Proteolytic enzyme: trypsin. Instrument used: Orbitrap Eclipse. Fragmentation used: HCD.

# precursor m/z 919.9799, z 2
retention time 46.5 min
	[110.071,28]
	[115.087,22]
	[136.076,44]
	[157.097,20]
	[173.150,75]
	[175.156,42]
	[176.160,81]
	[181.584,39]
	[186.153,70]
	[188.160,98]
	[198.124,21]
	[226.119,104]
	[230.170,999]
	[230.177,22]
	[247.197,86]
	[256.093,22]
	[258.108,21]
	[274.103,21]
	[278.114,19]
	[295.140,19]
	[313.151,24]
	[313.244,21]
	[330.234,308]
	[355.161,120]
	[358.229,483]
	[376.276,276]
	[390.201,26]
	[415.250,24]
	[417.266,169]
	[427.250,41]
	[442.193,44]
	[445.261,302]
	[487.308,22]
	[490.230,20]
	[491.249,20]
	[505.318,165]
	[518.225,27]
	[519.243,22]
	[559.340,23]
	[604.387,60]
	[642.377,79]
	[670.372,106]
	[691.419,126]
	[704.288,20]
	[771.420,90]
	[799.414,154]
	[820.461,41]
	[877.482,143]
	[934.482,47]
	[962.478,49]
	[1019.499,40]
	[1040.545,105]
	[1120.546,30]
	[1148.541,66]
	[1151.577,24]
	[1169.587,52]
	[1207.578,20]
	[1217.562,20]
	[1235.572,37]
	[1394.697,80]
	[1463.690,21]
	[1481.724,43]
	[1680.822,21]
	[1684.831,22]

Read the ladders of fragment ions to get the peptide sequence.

Neutral mass 1837.945 Da (precursor m/z 919.9799, 2+).

y series | from C-terminus | start H2O + H+ (19.018):
y1 376.276: +357.258 = K(+229.16)
y2 505.318: +129.042 = E
y3 604.387: +99.069 = V
y4 691.419: +87.032 = S
y5 820.461: +129.042 = E
y6 877.482: +57.021 = G
y7 1040.545: +163.063 = Y
y8 1169.587: +129.042 = E
y10 1394.697: +225.110 = a gap that fits P + Q (order open)
y11 1481.724: +87.027 = S
Remainder from the last y ion to MH+: 357.23 = Q with the terminal +229.16

We read the b series from the N-terminus, starting from a proton (1.007):
b1 358.229: +357.222 = Q with the terminal +229.16
b2 445.261: +87.032 = S
b4 670.372: +225.111 = a gap that fits P + Q (order open)
b5 799.414: +129.042 = E
b6 962.478: +163.064 = Y
b7 1019.499: +57.021 = G
b8 1148.541: +129.042 = E
b9 1235.572: +87.031 = S
b11 1463.690: +228.118 = a gap that fits D + L/I, or E + V (order open)
Difference between MH+ less water and the last b ion: 357.25 = K(+229.16)

Result: (tmt)-QS{225.111}EYGESVEK(tmt), incomplete where a mass is shown.

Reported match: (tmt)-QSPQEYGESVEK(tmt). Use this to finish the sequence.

225.111: PQ, 225.111 by calculation
Whole peptide: calculated 1837.946 Da, measured 1837.945.

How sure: 99%
Peak annotations:
376.276  y1
505.318  y2
604.387  y3
691.419  y4
820.461  y5
877.482  y6
1040.545  y7
1169.587  y8
1394.697  y10
1481.724  y11
358.229  b1
445.261  b2
670.372  b4
799.414  b5
962.478  b6
1019.499  b7
1148.541  b8
1235.572  b9
1463.690  b11
487.308  y2-H2O
1151.577  y8-H2O
427.250  b2-H2O
1217.562  b9-H2O
330.234  a1
417.266  a2
642.377  a4
771.420  a5
934.482  a6
1120.546  a8
1207.578  a9
198.124  int PQ-CO
226.119  int PQ
256.093  int GES-H2O
258.108  int QE
274.103  int GES
295.140  int SPQ-H2O
313.151  int SPQ
355.161  int PQE
442.193  int SPQE
518.225  int PQEY
704.288  int PQEYGE
136.076  Y immonium
230.170  cleaved tag